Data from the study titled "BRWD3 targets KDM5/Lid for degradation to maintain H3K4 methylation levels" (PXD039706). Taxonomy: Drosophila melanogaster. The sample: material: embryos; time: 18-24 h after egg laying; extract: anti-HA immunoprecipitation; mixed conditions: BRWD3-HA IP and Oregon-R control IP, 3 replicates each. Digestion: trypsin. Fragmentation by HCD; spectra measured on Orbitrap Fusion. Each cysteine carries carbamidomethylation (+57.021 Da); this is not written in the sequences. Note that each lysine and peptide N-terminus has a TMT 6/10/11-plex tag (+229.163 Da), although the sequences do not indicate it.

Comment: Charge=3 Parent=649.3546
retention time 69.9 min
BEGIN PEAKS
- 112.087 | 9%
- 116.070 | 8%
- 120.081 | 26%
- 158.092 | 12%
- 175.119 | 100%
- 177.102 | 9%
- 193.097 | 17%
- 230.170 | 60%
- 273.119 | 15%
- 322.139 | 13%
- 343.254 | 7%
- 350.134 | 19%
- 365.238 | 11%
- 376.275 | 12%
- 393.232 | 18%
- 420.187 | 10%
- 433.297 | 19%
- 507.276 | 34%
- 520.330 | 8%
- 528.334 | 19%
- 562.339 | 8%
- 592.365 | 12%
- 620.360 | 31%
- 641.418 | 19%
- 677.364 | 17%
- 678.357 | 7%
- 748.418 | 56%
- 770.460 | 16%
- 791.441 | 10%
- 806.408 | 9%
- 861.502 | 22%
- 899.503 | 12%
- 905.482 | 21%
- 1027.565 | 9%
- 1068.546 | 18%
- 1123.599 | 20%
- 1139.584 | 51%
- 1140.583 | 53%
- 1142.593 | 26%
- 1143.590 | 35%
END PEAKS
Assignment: IANLEEQLEN[Deamidated]EGK, 0.99
Elemental formula: C78[13C]8H142N18[15N]2O30; Calculated monoisotopic mass: 1945.0410 Da; Bonds covered: 11 of 12; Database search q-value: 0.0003; Protein match: Myosin heavy chain, non-muscle (zip, Q99323); Protein positions: 1907-1919; Organism: Drosophila melanogaster; Observed mass: 1945.042 Da; Order not fixed by the main ion series: A2-N3
Peak assignments: {"376.275": "y1", "433.297": "y2", "562.339": "y3", "677.364": "y4", "806.408": "y5", "343.254": "b1", "528.334": "b3", "641.418": "b4", "770.460": "b5", "899.503": "b6", "1027.565": "b7", "230.170": "cleaved tag"}